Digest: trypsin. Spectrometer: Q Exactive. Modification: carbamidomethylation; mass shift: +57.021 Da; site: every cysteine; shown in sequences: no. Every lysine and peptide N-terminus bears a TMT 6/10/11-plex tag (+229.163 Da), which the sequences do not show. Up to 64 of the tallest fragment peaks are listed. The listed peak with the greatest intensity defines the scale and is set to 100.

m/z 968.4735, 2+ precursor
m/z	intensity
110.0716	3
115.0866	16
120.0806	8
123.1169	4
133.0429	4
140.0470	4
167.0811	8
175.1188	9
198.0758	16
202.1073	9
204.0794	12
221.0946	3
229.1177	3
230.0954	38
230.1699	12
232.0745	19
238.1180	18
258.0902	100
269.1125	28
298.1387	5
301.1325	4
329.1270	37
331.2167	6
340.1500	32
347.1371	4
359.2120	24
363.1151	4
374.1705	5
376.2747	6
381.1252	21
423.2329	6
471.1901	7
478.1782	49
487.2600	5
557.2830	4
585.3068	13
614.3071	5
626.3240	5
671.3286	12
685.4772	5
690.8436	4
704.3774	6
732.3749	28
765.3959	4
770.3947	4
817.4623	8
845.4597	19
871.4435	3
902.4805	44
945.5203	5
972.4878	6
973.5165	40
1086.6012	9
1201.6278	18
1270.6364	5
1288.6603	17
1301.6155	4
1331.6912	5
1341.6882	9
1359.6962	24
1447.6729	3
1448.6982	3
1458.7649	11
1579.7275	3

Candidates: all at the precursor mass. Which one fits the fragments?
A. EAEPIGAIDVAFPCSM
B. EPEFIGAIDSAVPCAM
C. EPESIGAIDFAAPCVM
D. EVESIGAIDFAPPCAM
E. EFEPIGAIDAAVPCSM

B, i.e. EPEFIGAIDSAVPCAM. The number of matched b and y ions is 1 for A, 14 for B, 4 for C, 5 for D and 8 for E.

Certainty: almost certain
Ions assigned: 221.0946 -> y2; 381.1252 -> y3; 478.1782 -> y4; 359.2120 -> b1; 585.3068 -> b3; 732.3749 -> b4; 845.4597 -> b5; 902.4805 -> b6; 973.5165 -> b7; 1086.6012 -> b8; 1201.6278 -> b9; 1288.6603 -> b10; 1359.6962 -> b11; 1458.7649 -> b12; 363.1151 -> y3-H2O; 1341.6882 -> b11-H2O; 331.2167 -> a1; 704.3774 -> a4; 817.4623 -> a5; 945.5203 -> a7; 204.0794 -> internal CA-CO; 229.1177 -> internal ID; 230.0954 -> internal PC-CO; 232.0745 -> internal CA; 258.0902 -> internal PC; 329.1270 -> internal PCA; 374.1705 -> internal PEF; 120.0806 -> immonium F; 133.0429 -> immonium C(cam); 230.1699 -> tag ion